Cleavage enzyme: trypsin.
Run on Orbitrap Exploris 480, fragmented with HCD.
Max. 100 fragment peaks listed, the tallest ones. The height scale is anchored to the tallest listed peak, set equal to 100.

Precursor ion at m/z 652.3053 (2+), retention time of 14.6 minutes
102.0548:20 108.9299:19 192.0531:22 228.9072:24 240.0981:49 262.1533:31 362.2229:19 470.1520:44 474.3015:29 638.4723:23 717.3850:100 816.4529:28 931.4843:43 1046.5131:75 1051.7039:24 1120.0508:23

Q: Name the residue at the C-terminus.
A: R, arginine.

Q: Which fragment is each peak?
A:
262.1533: y2 +SR
474.3015: y4 +IV
717.3850: y6 +NE
816.4529: y7 +V
931.4843: y8 +D
1046.5131: y9 +D
240.0981: b2-H2O
470.1520: b4-H2O
102.0548: a1

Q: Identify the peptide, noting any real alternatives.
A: EQDDVNEIVSR
Conf.: 90%

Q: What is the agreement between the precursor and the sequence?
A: m/z (calc) = 652.3099; error = -7.0 ppm.

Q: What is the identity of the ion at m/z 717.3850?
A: m/z 717.3850 is assigned as y6, that is, the last 6 residues (NEIVSR), charge 1+.

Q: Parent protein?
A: Arginine repressor (argR, A0A4P9CFF2), residues 133 to 143.

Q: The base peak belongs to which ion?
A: The m/z 717.3850 peak is y6, meaning the last 6 residues (NEIVSR), charge 1+.